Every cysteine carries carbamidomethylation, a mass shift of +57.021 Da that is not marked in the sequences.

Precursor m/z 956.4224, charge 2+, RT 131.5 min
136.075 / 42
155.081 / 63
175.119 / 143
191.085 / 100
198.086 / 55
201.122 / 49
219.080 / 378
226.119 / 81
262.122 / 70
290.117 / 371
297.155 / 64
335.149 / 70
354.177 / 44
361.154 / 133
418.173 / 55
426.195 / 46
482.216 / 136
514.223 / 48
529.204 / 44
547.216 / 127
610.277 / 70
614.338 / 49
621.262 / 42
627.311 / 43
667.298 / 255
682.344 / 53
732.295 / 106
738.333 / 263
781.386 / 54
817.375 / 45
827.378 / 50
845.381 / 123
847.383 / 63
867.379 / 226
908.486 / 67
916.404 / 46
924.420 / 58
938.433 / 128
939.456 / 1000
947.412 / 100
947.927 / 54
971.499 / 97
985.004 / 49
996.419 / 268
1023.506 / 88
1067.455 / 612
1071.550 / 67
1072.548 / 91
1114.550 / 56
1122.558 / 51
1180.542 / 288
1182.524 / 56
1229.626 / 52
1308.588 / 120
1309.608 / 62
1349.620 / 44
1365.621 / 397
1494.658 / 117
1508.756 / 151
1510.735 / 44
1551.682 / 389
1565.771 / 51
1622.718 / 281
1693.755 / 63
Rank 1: M(ox)AAAGEGQIAEEAGQFCR
Estimated confidence: 0.99
Modifications: oxidation on M1 | Calculated monoisotopic mass: 1910.8251 Da | Error: +2.7 ppm | Measured neutral mass: 1910.830 Da | Order taken from the database: M1-A2
Assignments: b2-CH4SO+ (155.081), y1+ (175.119), a2+ (191.085), b2+ (219.080), b3-CH4SO+ (226.119), a3+ (262.122), b3+ (290.117), b4-CH4SO+ (297.155), y2+ (335.149), b5-CH4SO+ (354.177), b4+ (361.154), b5+ (418.173), y3+ (482.216), b6-H2O+ (529.204), b6+ (547.216), y4+ (610.277), y5+ (667.298), b8+ (732.295), y6+ (738.333), b9-CH4SO+ (781.386), b9-H2O+ (827.378), b9+ (845.381), y16++ (847.383), y7+ (867.379), parent-CH4SO++ (924.420), parent-H2O++ (947.412), y8+ (996.419), y9+ (1067.455), y10+ (1180.542), y11+ (1308.588), y12+ (1365.621), y13+ (1494.658), y14+ (1551.682), y15+ (1622.718), y16+ (1693.755)

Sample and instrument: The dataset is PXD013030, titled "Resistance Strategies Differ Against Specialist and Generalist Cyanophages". The sample: organism: Synechococcus; treatment: cyanophage infection. For digestion, trypsin was used. Fragmentation by HCD; spectra measured on Q Exactive.